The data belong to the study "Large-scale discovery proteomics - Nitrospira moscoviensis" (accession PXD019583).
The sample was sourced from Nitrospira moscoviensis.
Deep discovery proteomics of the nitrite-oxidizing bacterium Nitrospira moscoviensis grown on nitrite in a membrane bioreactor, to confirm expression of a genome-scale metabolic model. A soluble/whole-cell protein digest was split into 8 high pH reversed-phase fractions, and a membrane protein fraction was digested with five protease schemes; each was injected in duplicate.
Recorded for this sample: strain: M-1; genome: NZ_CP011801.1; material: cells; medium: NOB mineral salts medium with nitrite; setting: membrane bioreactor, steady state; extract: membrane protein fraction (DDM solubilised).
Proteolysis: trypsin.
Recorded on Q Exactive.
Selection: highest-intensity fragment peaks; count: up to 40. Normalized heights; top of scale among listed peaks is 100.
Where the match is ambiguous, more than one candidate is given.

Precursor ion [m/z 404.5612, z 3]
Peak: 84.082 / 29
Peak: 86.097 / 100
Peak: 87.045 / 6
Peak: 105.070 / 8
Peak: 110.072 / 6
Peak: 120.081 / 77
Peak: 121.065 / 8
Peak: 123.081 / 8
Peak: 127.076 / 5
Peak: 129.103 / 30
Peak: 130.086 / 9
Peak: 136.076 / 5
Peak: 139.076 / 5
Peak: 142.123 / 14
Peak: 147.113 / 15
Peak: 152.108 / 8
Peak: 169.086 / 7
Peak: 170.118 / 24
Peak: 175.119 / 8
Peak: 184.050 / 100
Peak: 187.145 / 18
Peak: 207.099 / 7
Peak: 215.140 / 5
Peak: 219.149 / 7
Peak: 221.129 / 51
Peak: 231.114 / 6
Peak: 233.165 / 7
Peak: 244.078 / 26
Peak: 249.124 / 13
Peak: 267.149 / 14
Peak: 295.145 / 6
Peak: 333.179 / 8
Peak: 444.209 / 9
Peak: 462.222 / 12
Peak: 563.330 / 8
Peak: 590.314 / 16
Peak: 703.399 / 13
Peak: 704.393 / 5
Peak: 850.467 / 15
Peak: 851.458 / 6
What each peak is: 147.113 (y1+) | 333.179 (y3+) | 462.222 (y4+) | 590.314 (y5+) | 703.399 (y6+) | 850.467 (y7+) | 215.140 (b2+) | 129.103 (y1-H2O+) | 130.086 (y1-NH3+) | 444.209 (y4-H2O+) | 187.145 (a2+) | 221.129 (internal-TF-CO) | 231.114 (internal-TF-H2O) | 249.124 (internal-TF) | 267.149 (internal-FF-CO) | 295.145 (internal-FF) | 84.082 (imm. K-NH3) | 86.097 (imm. L/I) | 120.081 (imm. F)
Peptide: LTFFIKEGEK
Reliability: very high, 99%
Other candidates: none close
Chemical formula: C58H90N12O16; Theoretical neutral mass: 1210.6598 Da; Precursor mass error: +1.6 ppm; Cleavages seen: 7 of 9; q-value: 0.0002; Protein: Outer membrane protein assembly factor BamA (NITMOv2_3540, A0A0K2GH52); Observed mass: 1210.662 Da